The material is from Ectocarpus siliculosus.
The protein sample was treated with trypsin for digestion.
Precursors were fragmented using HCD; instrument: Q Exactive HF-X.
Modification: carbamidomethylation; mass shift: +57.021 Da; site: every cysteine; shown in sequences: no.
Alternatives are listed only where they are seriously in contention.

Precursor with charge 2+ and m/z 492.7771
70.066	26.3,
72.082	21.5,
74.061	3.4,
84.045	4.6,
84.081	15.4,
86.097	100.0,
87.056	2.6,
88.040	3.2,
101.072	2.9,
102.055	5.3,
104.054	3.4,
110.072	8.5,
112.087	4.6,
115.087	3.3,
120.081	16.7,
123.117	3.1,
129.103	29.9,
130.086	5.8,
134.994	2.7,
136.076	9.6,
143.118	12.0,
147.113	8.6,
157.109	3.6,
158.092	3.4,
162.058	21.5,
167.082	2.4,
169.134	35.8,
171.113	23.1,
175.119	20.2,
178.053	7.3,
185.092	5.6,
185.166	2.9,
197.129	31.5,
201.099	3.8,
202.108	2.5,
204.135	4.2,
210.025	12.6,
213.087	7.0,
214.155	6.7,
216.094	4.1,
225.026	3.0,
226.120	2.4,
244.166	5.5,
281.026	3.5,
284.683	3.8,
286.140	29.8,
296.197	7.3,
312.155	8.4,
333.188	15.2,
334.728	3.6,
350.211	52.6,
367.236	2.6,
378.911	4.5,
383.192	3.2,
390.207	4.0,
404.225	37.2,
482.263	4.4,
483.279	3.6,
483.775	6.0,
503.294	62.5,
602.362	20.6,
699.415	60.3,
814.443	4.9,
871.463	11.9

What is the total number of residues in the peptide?
Number of residues: 10.

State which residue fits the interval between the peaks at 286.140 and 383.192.
It works out to 97.052, which fits proline (P) (residue mass 97.053).

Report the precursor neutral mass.
By the relation M = (m/z − 1.00728) × 2, M is 983.540 Da.

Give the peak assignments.
y1 at 175.119, y3 at 333.188, y4 at 404.225, y5 at 503.294, y6 at 602.362, y7 at 699.415, y7^2 at 350.211, y8 at 814.443, y9 at 871.463, b2 at 171.113, b3 at 286.140, b4 at 383.192, b5 at 482.263, y1-H2O at 157.109, y1-NH3 at 158.092, a2 at 143.118, precursor-H2O^2 at 483.775, internal PV-CO at 169.134, internal DP-CO at 185.092, internal PV at 197.129, internal DP at 213.087, internal PVV at 296.197, internal DPV at 312.155, internal PVVA at 367.236, imm P at 70.066, imm V at 72.082, imm T at 74.061, imm L/I at 86.097, imm D at 88.040, imm R-NH3 at 112.087

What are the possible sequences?
LGDPVVAGTR, very strong

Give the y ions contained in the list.
y1, y3, y4, y5, y6, y7, y8 and y9.

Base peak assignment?
The peak at m/z 86.097 is assigned to imm L/I, which represents the immonium ion of leucine or isoleucine.